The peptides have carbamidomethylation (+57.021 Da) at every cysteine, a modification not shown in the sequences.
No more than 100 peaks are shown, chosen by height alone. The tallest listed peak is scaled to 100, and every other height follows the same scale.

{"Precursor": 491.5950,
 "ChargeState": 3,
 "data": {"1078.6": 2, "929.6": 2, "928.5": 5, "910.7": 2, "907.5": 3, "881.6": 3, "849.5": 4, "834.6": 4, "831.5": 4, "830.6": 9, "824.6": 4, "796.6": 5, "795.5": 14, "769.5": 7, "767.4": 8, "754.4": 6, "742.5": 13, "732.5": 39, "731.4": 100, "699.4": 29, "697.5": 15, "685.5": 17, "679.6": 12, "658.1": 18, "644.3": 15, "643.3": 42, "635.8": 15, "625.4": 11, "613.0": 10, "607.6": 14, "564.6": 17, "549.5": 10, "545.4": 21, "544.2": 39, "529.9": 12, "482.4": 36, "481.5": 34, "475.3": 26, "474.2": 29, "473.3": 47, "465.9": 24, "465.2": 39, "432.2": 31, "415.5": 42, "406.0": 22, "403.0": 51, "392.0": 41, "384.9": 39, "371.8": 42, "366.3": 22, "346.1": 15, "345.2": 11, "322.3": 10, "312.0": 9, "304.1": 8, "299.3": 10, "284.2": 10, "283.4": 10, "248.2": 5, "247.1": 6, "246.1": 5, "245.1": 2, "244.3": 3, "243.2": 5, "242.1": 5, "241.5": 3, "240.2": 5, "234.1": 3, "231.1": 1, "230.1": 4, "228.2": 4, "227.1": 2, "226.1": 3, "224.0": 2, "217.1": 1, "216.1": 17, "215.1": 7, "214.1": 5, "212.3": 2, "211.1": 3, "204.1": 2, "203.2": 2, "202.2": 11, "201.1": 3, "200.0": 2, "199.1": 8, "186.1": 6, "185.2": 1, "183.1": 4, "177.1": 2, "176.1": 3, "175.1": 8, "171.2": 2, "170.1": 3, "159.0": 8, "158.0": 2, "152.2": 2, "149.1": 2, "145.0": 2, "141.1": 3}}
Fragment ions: y1+ 175.1; y2+ 304.1; y3+ 432.2; y6+ 731.4; y6++ 366.3; y7+ 830.6; y7++ 415.5; y12++ 658.1; b2+ 159.0; b3+ 246.1; b4+ 345.2; b6+ 544.2; b7+ 643.3; b7++ 322.3; b8+ 742.5; b8++ 371.8; b10+ 928.5; b2-H2O+ 141.1; b3-H2O+ 228.2; y8++ or b10++ 465.2; b7+ isotope 644.3; y6+ isotope 732.5; y7+ isotope 831.5
Leading candidate: ASSVAQVVN[Deamidated]ALQER [almost certain]
Modified residues: deamidation on N9; Elemental formula: C61H105N19O23; Explained intensity: 40%; Bonds covered: 10 of 13; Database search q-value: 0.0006; Order not shown by the fragments: A1-S2, A5-Q6, N9-A10

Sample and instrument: Sample from Populus tremula x Populus alba. Sample details: strain: INRA 717-1B4; material: leaf; extract: chitin bead affinity pull-down, SDS-PAGE gel slice in-gel tryptic digest. Cleaved with trypsin. Acquired on LTQ Orbitrap Velos. Fragment m/z values are accurate only to about 0.5.